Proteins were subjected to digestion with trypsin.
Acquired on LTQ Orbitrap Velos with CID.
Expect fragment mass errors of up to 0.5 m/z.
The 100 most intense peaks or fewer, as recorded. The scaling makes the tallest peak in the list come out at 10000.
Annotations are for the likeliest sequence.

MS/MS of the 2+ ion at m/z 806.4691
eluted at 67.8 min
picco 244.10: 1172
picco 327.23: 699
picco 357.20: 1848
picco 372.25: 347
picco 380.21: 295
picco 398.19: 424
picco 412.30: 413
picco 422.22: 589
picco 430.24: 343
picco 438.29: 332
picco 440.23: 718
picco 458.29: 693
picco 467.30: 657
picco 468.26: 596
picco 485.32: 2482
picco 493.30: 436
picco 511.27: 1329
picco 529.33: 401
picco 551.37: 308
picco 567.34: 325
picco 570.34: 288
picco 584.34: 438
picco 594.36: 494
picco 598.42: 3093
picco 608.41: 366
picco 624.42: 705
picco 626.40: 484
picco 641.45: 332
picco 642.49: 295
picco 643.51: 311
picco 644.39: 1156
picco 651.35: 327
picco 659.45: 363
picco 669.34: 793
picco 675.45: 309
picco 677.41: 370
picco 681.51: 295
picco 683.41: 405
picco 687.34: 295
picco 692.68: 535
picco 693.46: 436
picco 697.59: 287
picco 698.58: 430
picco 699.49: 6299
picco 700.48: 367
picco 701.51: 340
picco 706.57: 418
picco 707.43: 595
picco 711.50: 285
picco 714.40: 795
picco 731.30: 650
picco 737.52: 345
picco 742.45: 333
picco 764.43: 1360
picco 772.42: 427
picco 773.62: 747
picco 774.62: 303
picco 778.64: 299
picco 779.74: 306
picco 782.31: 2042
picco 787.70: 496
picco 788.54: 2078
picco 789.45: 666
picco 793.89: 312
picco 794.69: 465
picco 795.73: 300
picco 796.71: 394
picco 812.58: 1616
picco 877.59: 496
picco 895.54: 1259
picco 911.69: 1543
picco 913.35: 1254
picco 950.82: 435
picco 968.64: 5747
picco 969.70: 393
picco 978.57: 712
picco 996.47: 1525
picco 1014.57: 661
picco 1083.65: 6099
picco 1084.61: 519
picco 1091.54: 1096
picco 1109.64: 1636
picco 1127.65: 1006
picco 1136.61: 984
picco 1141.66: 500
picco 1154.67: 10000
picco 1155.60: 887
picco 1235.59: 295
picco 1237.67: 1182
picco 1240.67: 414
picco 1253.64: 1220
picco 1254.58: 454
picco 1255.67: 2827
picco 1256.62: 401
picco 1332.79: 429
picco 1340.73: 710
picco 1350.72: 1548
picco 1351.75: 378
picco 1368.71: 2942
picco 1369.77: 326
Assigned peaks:
- y2 or a3, 244.10
- y3, 357.20
- a5, 430.24
- b5-H2O, 440.23
- b5, 458.29
- y4-H2O, 467.30
- y4, 485.32
- b6-H2O, 511.27
- b6, 529.33
- y5, 598.42
- b7-H2O, 626.40
- b7, 644.39
- y6-H2O, 681.51
- b8-H2O, 683.41
- y6, 699.49
- y6 iso1, 700.48
- a9, 772.42
- y7, 812.58
- b10-H2O, 895.54
- y8, 911.69
- y9, 968.64
- y9 iso1, 969.70
- b11-H2O, 996.47
- b11, 1014.57
- y10, 1083.65
- y10 iso1, 1084.61
- b12-H2O, 1109.64
- b12, 1127.65
- y11-H2O, 1136.61
- y11, 1154.67
- y11 iso1, 1155.60
- b13-H2O, 1237.67
- y12, 1253.64
- y12 iso1, 1254.58
- b13, 1255.67
- b13 iso1, 1256.62
- b14-H2O, 1350.72
- b14, 1368.71
- b14 iso1, 1369.77
Assignment: ISASVADGVLTIQLPK (almost certain, 99%)
Modifications: none | Calculated monoisotopic mass: 1610.9243 Da | Precursor error: -0.4 ppm | Intensity explained: 67% | Observed mass: 1610.924 Da